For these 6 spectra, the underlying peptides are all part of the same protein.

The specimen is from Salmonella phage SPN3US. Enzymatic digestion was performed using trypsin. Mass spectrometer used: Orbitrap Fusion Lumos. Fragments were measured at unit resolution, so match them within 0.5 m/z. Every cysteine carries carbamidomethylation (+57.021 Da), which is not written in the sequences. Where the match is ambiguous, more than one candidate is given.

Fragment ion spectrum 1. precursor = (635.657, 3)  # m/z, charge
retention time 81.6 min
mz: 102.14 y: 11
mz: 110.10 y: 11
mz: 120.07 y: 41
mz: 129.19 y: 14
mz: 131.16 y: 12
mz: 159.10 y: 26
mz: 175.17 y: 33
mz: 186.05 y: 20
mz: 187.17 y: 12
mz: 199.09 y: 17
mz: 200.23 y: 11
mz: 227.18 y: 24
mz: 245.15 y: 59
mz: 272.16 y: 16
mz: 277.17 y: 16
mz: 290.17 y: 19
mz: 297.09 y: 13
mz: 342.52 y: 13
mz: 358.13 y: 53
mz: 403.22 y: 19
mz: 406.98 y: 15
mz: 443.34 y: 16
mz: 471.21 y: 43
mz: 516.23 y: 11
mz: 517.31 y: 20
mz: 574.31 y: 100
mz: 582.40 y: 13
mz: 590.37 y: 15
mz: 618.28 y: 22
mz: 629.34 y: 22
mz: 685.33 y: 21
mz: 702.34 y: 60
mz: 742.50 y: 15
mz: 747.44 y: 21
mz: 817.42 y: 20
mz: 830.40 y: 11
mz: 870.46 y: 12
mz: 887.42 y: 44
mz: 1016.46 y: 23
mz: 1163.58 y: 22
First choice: SAIPM[+15.9949]LLFEGQQGNIDR
Certainty: 0.99
Fragment matches: 175.17 = y1 +R | 290.17 = y2 +D | 403.22 = y3 +I | 517.31 = y4 +N | 574.31 = y5 +G | 702.34 = y6 +Q | 830.40 = y7 +Q | 887.42 = y8 +G | 1016.46 = y9 +E | 1163.58 = y10 +F | 582.40 = y10^2 | 817.42 = y14^2 | 159.10 = b2 +SA | 272.16 = b3 +I | 516.23 = b5 +PM[+15.9949] | 629.34 = b6 +L | 742.50 = b7 +L | 685.33 = y6-NH3 | 870.46 = y8-NH3 | 131.16 = a2 | 120.07 = immonium F

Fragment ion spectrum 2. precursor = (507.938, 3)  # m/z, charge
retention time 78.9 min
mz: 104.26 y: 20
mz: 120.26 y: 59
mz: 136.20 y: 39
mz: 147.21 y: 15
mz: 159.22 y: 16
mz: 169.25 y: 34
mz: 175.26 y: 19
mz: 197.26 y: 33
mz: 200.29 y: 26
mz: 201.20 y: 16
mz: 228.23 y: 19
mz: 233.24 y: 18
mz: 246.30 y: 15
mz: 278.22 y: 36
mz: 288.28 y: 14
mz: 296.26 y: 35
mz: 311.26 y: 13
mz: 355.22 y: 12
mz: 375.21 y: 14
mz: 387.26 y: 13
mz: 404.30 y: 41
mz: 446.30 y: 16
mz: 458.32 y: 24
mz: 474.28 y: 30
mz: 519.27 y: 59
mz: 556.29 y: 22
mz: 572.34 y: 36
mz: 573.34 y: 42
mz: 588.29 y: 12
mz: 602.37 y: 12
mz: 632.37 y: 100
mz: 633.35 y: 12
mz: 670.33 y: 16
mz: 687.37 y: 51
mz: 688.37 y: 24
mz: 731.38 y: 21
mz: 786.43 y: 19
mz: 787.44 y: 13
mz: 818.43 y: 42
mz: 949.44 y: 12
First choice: YNPVVMSVLDGTVK
Certainty: 0.99
Fragment matches: 147.21 = y1 +K | 246.30 = y2 +V | 404.30 = y4 +GT | 519.27 = y5 +D | 632.37 = y6 +L | 731.38 = y7 +V | 818.43 = y8 +S | 949.44 = y9 +M | 278.22 = b2 +YN | 375.21 = b3 +P | 474.28 = b4 +V | 573.34 = b5 +V | 588.29 = b11^2 | 228.23 = y2-H2O | 556.29 = b5-NH3 | 687.37 = b6-NH3 | 387.26 = y4-NH3 or b7-H2O^2 | 136.20 = immonium Y | 633.35 = y6 13C

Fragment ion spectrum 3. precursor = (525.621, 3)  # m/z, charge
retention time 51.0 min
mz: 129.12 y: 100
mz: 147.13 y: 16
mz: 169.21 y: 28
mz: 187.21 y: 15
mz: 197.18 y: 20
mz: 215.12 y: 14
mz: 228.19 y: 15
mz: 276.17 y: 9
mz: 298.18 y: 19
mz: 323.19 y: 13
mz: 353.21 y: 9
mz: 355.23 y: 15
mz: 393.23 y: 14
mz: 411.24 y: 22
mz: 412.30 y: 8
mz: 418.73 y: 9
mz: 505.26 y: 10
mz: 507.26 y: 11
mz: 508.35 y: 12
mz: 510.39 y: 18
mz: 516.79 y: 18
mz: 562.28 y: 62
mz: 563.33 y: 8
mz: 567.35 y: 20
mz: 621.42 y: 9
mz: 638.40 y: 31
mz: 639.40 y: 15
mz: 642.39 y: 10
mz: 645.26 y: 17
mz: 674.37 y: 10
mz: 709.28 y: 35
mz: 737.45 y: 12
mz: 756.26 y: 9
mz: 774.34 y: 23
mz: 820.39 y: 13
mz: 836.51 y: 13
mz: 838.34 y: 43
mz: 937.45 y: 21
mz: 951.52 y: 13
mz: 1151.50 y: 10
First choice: VKPVTLVEM[+15.9949]GGATEK
Certainty: 0.99
Fragment matches: 147.13 = y1 +K | 276.17 = y2 +E | 505.26 = y5 +GAT | 562.28 = y6 +G | 709.28 = y7 +M[+15.9949] | 355.23 = y7^2 | 838.34 = y8 +E | 937.45 = y9 +V | 1151.50 = y11 +TL | 674.37 = y13^2 +PV | 228.19 = b2 +VK | 638.40 = b6 | 737.45 = b7 +V | 129.12 = y1-H2O | 820.39 = y8-H2O | 516.79 = y10-H2O^2 | 567.35 = y11-H2O^2 | 508.35 = b5-NH3 | 621.42 = b6-NH3 | 507.26 = b9^2 or b5-H2O | 563.33 = y6 13C | 639.40 = b6 13C

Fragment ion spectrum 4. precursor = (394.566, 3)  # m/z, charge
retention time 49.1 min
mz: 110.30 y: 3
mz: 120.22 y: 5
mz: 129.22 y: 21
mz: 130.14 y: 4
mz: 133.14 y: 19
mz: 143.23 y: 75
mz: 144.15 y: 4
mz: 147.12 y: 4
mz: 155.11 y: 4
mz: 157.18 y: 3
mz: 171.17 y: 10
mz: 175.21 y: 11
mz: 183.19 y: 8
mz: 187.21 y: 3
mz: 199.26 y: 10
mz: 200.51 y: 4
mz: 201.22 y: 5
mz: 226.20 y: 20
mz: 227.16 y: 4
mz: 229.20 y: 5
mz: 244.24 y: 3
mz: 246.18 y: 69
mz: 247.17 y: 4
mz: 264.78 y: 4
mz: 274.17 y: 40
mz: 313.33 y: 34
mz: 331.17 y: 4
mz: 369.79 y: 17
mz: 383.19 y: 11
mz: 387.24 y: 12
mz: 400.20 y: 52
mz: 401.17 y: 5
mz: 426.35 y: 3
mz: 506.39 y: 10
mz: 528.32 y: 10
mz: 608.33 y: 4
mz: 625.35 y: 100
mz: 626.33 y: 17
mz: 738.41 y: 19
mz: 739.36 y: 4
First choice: GLCLLPKPQR
Certainty: 0.99
Fragment matches: 175.21 = y1 +R | 400.20 = y3 +PQ | 528.32 = y4 +K | 264.78 = y4^2 | 625.35 = y5 +P | 313.33 = y5^2 | 738.41 = y6 +L | 369.79 = y6^2 | 506.39 = y8^2 +CL | 171.17 = b2 +GL | 331.17 = b3 +C | 157.18 = y1-H2O | 608.33 = y5-NH3 | 143.23 = a2 | 401.17 = y3 13C | 626.33 = y5 13C | 739.36 = y6 13C

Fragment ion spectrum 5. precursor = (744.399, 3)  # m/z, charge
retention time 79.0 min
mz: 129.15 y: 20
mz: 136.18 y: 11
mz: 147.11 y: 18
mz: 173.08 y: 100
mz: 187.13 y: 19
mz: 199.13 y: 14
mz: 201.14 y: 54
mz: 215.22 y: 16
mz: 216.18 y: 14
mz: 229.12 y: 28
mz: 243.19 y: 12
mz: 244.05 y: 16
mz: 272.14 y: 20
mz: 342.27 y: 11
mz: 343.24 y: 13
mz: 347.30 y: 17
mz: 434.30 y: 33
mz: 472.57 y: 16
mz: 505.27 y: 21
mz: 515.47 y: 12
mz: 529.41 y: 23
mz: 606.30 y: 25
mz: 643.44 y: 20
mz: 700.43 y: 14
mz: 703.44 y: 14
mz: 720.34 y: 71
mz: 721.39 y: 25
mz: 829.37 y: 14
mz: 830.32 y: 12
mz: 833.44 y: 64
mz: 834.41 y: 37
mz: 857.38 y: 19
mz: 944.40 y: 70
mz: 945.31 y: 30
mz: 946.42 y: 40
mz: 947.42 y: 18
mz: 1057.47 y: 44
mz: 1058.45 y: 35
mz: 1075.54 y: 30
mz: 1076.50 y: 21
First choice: SIAADKNEDIVEIINTASTVK
Certainty: 0.99
Fragment matches: 147.11 = y1 +K | 347.30 = y3 +TV | 434.30 = y4 +S | 505.27 = y5 +A | 606.30 = y6 +T | 720.34 = y7 +N | 833.44 = y8 +I | 946.42 = y9 +I | 1075.54 = y10 +E | 201.14 = b2 +SI | 272.14 = b3 +A | 343.24 = b4 +A | 700.43 = b7 +DKN | 829.37 = b8 +E | 944.40 = b9 +D | 472.57 = b9^2 | 1057.47 = b10 +I | 643.44 = b12^2 +VE | 129.15 = y1-H2O | 229.12 = y2-NH3 | 173.08 = a2 | 244.05 = a3 | 529.41 = b10^2 or y10-H2O^2 | 721.39 = y7 13C | 834.41 = y8 13C | 945.31 = b9 13C | 947.42 = y9 13C | 1058.45 = b10 13C | 1076.50 = y10 13C

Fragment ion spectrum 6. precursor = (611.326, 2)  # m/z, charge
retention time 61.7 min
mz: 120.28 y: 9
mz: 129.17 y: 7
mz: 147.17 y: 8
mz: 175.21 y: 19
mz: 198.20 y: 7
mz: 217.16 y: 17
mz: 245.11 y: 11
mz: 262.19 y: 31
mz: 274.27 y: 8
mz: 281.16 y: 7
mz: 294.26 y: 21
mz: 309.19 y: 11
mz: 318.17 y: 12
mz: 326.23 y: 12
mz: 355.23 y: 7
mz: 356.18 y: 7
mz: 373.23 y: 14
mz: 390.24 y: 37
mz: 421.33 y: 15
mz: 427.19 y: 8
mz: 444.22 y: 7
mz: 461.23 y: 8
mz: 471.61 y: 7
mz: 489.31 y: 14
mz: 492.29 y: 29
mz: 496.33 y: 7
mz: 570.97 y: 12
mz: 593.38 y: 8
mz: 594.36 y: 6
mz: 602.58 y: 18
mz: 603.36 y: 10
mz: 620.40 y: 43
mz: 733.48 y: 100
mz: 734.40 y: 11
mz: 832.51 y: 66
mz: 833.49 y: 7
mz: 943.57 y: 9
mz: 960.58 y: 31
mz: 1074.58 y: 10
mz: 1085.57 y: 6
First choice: M[+15.9949]NQVLQAFVR
Certainty: 0.99
Fragment matches: 175.21 = y1 +R | 274.27 = y2 +V | 421.33 = y3 +F | 492.29 = y4 +A | 620.40 = y5 +Q | 733.48 = y6 +L | 832.51 = y7 +V | 960.58 = y8 +Q | 1074.58 = y9 +N | 262.19 = b2 +M[+15.9949]N | 390.24 = b3 +Q | 489.31 = b4 +V | 943.57 = y8-NH3 | 245.11 = b2-NH3 | 373.23 = b3-NH3 | 461.23 = a4 | 602.58 = parent-H2O^2 | 120.28 = immonium F | 734.40 = y6 13C | 833.49 = y7 13C

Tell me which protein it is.
Putative DNA-directed RNA polymerase beta' subunit (SPN3US_0035, G5DEC8).

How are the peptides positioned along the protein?
YNPVVMSVLDGTVK (180-193), MNQVLQAFVR (194-203), GLCLLPKPQR (413-422), SIAADKNEDIVEIINTASTVK (548-568), VKPVTLVEMGGATEK (576-590), SAIPMLLFEGQQGNIDR (660-676).

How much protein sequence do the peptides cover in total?
The protein has 701 residues and they cover 87 of them (12%).